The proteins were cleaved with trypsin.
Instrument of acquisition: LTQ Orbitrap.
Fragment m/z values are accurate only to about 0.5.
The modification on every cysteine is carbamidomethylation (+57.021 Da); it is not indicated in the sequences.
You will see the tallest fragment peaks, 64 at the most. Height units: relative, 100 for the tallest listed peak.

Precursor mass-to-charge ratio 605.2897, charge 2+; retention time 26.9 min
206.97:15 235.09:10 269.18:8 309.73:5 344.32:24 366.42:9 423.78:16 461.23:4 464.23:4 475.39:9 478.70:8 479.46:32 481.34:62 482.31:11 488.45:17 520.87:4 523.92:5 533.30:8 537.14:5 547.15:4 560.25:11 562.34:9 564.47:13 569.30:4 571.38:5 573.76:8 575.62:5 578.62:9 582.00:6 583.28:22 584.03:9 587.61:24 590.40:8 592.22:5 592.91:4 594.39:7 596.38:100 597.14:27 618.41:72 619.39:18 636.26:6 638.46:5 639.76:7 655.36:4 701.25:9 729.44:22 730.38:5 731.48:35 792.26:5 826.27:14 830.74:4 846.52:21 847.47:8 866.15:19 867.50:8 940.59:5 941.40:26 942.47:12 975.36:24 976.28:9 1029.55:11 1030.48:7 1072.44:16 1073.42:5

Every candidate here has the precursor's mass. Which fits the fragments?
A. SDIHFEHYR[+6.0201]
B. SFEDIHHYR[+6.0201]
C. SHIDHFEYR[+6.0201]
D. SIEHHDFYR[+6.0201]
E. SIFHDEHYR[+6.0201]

The answer is B, SFEDIHHYR[+6.0201]. b and y ions with a match: 5 for A, 16 for B, 4 for C, 3 for D and 5 for E.

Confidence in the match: 99%
What each peak is: 596.38: precursor-H2O++, 618.41: y4, 481.34: y3, 731.48: y5, 479.46: y7-H2O++ or b4, 344.32: y2, 729.44: b6, 846.52: y6, 619.39: y4 isotope, 488.45: y7++, 423.78: y6++, 482.31: y3 isotope, 1029.55: b8, 235.09: b2, 366.42: y5++, 847.47: y6 isotope, 1030.48: b8 isotope, 592.22: b5, 730.38: b6 isotope, 309.73: y4++, 461.23: b4-H2O, 464.23: y3-NH3